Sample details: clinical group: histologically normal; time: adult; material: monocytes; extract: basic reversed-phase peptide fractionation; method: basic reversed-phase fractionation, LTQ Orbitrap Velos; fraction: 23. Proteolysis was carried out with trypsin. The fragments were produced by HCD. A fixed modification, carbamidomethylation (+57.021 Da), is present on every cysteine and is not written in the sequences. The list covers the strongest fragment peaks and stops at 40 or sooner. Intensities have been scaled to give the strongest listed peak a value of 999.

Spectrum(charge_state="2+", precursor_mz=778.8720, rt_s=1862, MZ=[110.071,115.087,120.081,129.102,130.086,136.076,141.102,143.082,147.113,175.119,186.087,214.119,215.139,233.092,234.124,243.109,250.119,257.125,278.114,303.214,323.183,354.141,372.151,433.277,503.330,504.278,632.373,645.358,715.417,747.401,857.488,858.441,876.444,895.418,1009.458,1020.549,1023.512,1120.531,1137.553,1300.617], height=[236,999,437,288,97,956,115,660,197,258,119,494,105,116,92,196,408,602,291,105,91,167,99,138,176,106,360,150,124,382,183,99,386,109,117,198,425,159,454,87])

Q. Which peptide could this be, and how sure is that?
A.
1) [Carbamyl]-VNYNFEDETVRK (firm, 99%)

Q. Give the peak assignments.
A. 115.087 = a1, 120.081 = imm(F), 129.102 = y1-H2O, 130.086 = y1-NH3, 136.076 = imm(Y), 143.082 = b1, 147.113 = y1, 250.119 = internal NY-CO, 257.125 = b2, 278.114 = internal NY, 303.214 = y2, 503.330 = y4, 632.373 = y5, 747.401 = y6, 858.441 = y7-H2O, 876.444 = y7, 1023.512 = y8, 1120.531 = y9-NH3, 1137.553 = y9, 1300.617 = y10

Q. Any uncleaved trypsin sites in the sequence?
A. Total missed: 1 (after R11).